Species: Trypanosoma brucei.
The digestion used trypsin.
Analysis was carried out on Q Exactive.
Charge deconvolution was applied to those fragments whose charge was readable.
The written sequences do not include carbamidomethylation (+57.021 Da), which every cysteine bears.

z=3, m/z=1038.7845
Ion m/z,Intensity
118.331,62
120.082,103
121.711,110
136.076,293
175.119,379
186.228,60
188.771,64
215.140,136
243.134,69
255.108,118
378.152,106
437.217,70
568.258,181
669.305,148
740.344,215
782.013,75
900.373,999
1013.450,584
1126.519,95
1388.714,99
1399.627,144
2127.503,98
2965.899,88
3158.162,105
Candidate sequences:
* ELEEGSM(ox)M(ox)DLIQGSYGTDLLCATMFDR (confidence 90%)
Chemical formula: C129H204N32O49S4
Mass error: -0.7 ppm
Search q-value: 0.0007
Neutral mass: 3113.332 Da
Stretches of unproven order: E1-L2, E3-Y15, G16-D18, F25-D26
Matched peaks:
| m/z | ion |
|---|---|
| 900.373 | y7 |
| 1013.450 | y8 |
| 175.119 | y1 |
| 136.076 | imm. Y |
| 740.344 | y6 |
| 568.258 | y4 |
| 669.305 | y5 |
| 1399.627 | y12 |
| 215.140 | a2 |
| 120.082 | imm. F |
| 1126.519 | y9 |
| 437.217 | y3 |
| 243.134 | b2 |